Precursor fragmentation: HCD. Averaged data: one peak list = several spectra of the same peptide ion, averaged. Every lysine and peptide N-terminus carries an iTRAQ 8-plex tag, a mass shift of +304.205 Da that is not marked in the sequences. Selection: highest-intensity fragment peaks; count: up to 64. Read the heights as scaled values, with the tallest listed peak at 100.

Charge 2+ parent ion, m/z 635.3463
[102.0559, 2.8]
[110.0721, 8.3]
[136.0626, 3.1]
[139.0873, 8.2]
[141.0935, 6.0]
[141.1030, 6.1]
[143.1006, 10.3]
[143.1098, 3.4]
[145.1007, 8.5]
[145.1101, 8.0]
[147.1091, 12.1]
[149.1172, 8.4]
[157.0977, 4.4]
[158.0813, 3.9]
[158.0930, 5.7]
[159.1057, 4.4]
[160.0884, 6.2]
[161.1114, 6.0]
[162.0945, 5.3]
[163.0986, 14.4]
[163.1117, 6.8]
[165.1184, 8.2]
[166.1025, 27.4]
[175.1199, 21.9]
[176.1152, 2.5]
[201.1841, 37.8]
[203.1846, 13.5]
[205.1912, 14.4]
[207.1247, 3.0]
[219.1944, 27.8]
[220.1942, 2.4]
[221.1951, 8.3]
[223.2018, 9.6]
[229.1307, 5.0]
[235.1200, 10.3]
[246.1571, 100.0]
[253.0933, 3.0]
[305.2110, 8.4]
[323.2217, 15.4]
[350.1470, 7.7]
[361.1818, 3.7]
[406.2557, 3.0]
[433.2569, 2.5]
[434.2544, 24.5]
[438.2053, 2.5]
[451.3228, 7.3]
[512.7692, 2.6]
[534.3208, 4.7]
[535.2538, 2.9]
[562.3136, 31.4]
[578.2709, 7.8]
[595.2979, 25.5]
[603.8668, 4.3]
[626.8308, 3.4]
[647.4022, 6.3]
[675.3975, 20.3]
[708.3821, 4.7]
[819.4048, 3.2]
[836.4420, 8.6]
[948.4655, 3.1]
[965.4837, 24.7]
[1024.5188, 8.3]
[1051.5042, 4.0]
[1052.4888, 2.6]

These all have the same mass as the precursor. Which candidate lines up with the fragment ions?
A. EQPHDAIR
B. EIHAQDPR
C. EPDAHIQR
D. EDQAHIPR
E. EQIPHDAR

Answer E: EQIPHDAR. Compare the matched b and y ions: 5 for A, 3 for B, 3 for C, 3 for D and 11 for E.

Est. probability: 0.99
Peak assignments:
102.0559 Imm-E
110.0721 Imm-H
158.0930 y1-NH3
175.1199 y1
207.1247 PH-CO internal
229.1307 y2-NH3
235.1200 PH internal
246.1571 y2
253.0933 HD internal
305.2110 cleaved tag
350.1470 PHD internal
361.1818 y3
406.2557 a1
434.2544 b1
512.7692 b6++
534.3208 a2
562.3136 b2
578.2709 y5-NH3
595.2979 y5
626.8308 parent-NH3++
647.4022 a3
675.3975 b3
708.3821 y6
819.4048 y7-NH3
836.4420 y7
1024.5188 b6